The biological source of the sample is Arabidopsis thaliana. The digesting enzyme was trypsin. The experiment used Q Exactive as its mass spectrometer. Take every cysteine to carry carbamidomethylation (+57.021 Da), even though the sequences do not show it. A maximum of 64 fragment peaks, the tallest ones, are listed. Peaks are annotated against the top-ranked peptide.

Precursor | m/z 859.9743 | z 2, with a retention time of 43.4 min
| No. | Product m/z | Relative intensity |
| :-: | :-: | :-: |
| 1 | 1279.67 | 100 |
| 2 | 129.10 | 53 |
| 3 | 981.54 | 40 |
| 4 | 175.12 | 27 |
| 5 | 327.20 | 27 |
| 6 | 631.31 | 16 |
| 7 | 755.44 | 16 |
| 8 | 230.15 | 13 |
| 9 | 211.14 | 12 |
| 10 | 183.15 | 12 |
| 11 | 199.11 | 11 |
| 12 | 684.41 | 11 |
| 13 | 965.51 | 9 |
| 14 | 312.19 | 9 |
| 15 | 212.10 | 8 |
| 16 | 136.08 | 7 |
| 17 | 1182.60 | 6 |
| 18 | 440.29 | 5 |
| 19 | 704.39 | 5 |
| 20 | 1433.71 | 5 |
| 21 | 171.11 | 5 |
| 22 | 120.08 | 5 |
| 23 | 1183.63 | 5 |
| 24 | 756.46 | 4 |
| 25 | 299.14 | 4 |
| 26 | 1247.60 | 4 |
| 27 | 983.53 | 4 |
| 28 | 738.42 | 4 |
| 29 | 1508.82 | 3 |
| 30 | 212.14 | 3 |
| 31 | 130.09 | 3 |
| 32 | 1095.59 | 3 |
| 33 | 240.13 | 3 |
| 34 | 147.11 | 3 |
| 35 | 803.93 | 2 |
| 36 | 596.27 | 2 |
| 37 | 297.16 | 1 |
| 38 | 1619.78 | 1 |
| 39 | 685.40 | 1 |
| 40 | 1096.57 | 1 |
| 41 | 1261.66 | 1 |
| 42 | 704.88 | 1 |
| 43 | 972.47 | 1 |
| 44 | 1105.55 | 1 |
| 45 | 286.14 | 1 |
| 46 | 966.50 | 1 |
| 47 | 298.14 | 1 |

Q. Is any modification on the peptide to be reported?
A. No modification to report.

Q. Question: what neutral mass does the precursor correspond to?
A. Subtract 1.00728 from the m/z and multiply the result by 2: 1717.934 Da.

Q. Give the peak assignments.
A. y1 175.12, y6 684.41, y7 755.44, y9 981.54, y10 1095.59, y11 1182.60, y12 1279.67, y13++ 704.39, y14 1508.82, b2 211.14, b3 312.19, b4 440.29, b7 738.42, y12-H2O 1261.66, a2 183.15, int. PT-CO 171.11, int. PT 199.11, int. NP 212.10, int. TK-H2O 212.14, int. TK 230.15, int. APA 240.13, int. PSN 299.14, int. PTK 327.20, int. PSNPEA 596.27

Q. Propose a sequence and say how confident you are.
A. LPTKPSNPEAPALLDR
Match probability: 99%